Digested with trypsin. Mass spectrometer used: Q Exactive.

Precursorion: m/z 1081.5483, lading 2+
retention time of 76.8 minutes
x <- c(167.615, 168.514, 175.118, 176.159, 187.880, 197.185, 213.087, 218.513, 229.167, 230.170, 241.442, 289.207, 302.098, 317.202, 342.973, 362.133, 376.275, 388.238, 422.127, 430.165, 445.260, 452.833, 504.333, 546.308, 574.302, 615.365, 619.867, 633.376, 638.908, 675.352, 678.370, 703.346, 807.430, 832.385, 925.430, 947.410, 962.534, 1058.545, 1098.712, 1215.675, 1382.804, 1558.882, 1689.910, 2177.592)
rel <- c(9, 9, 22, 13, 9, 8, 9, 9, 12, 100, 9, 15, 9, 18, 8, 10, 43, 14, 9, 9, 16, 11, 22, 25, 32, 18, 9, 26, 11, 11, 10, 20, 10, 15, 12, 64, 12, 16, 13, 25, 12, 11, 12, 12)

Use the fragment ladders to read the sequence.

Precursor neutral mass is 2161.082 Da (m/z 1081.5483, charge state 2+).

y ladder as read from the C-terminus, with water plus a proton (19.018) as the base:
y1 376.275: +357.257 = K(+229.16)
y2 504.333: +128.058 = Q
y3 633.376: +129.043 = E
y? 962.534: +329.158 = an open gap
y? 1215.675: +253.141 = a gap that may be P + R (this step gives no order)
Difference between MH+ and the last y ion: 946.41 = an open gap

Stepping through the b ions from the N-terminus, beginning from a proton (1.007):
b1 317.202: +316.195 = S with the terminal +229.16
b2 388.238: +71.036 = A
b3 445.260: +57.022 = G
b4 574.302: +129.042 = E
b5 703.346: +129.044 = E
b6 832.385: +129.039 = E
b7 947.410: +115.025 = D

Together the steps give (tmt)-SAGEEED<gap 253.141><gap 329.158>EQK(tmt), with each open stretch written as its mass.

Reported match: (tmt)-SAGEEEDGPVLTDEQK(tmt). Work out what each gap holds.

253.141 = GPV (calculated 253.143)
329.158 = LTD (calculated 329.159)
Calculated mass 2161.079 Da; observed 2161.082 Da.

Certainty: 0.99
Matched peaks: 376.275 y1 | 504.333 y2 | 633.376 y3 | 962.534 y6 | 1215.675 y9 | 317.202 b1 | 388.238 b2 | 445.260 b3 | 574.302 b4 | 703.346 b5 | 832.385 b6 | 947.410 b7 | 615.365 y3-H2O | 289.207 a1 | 546.308 a4 | 675.352 a5 | 302.098 int. EDG | 230.170 intact tag